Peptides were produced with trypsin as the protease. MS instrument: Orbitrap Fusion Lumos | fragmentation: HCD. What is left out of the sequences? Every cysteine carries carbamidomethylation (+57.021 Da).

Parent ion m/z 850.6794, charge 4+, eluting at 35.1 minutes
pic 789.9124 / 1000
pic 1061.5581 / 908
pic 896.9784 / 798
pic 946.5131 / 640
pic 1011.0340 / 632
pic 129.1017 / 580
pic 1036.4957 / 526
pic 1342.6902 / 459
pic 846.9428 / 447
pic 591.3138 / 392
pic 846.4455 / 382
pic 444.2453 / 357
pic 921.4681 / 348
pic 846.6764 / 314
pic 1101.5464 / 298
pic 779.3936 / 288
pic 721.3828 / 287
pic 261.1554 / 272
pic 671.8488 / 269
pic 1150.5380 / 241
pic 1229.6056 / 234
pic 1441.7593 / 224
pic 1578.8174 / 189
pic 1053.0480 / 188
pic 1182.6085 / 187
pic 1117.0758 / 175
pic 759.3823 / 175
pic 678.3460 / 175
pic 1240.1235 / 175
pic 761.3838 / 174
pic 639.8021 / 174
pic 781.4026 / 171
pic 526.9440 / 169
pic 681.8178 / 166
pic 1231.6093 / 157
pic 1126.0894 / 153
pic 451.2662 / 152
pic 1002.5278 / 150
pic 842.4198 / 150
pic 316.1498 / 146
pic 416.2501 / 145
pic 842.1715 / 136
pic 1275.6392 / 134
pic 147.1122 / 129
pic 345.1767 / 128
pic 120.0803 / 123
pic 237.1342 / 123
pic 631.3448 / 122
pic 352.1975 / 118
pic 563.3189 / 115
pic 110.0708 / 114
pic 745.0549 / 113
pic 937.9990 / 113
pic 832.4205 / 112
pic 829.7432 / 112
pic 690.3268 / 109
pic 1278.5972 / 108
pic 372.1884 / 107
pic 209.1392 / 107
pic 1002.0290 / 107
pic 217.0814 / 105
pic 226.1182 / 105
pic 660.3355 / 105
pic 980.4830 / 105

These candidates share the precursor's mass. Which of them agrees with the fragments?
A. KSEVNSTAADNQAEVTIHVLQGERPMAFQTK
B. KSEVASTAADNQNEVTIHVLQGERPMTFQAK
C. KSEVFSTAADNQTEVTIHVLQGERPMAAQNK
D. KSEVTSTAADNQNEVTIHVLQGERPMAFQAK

C, KSEVFSTAADNQTEVTIHVLQGERPMAAQNK.

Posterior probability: 99%
Fragment matches:
- 789.91: y14++
- 1061.56: y19++
- 896.98: y16++
- 946.51: y17++
- 1011.03: y18++
- 129.10: y1-H2O
- 1036.50: b10
- 1342.69: y12
- 591.31: b5
- 444.25: b4
- 921.47: b9
- 1101.55: y10
- 779.39: b7
- 721.38: y13++
- 261.16: y2
- 671.85: y12++
- 1150.54: b11
- 1229.61: y11
- 1441.76: y13
- 1578.82: y14
- 1053.05: y19-NH3++
- 1182.61: y21++
- 1117.08: y20-NH3++
- 759.38: y7
- 678.35: b6
- 1240.12: y22++
- 761.38: b7-H2O
- 639.80: b12++
- 781.40: y14-NH3++
- 526.94: y14+++
- 681.82: b13-NH3++
- 1231.61: y22-NH3++
- 451.27: internal VTIH
- 1002.53: y18-NH3++
- 316.15: internal SEV
- 416.25: a4
- 1275.64: y23++
- 147.11: y1
- 345.18: b3
- 120.08: imm F
- 237.13: internal HV
- 631.34: y17+++
- 352.20: internal TIH
- 563.32: a5
- 110.07: imm H
- 938.00: y17-NH3++
- 832.42: b8-H2O
- 690.33: b13++
- 1278.60: b12
- 372.19: y3-NH3
- 209.14: internal HV-CO
- 1002.03: y18-H2O++
- 217.08: internal SE
- 660.34: b6-H2O